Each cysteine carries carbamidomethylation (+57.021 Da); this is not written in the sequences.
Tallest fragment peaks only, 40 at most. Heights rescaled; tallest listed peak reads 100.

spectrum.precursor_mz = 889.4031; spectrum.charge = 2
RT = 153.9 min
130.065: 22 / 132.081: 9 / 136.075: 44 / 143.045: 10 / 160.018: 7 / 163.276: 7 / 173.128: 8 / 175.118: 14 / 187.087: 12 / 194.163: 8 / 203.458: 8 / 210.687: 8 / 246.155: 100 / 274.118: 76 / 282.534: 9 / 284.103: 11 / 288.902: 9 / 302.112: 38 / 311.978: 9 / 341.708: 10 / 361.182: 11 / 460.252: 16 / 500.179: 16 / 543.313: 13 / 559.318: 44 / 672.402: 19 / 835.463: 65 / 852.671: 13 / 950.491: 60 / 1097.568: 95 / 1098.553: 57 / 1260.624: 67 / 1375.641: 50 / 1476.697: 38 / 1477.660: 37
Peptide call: DWTDYFDYIVVDAR
Confidence in the match: secure, 99%
Modifications: none
Formula: C83H112N18O26
Calculated mass: 1776.7995 Da
Intensity explained: 75%
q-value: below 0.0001
Protein match: E3.1.3.5 (MEDL_37563, A0A8S3T186)
Residues: 250-263
Neutral mass: 1776.792 Da
Labelled peaks: {"175.118": "y1", "246.155": "y2", "361.182": "y3", "460.252": "y4", "559.318": "y5", "672.402": "y6", "835.463": "y7", "950.491": "y8", "1097.568": "y9", "1260.624": "y10", "1375.641": "y11", "1476.697": "y12", "302.112": "b2", "284.103": "b2-H2O", "500.179": "b4-H2O", "274.118": "a2", "136.075": "immonium Y"}

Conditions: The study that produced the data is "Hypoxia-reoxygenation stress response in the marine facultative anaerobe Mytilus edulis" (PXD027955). Derived from Mytilus edulis. The sample: material: digestive gland mitochondria; extract: phosphoprotein enrichment; treatment: normoxic control. Proteolytic enzyme: trypsin. Source instrument: Q Exactive.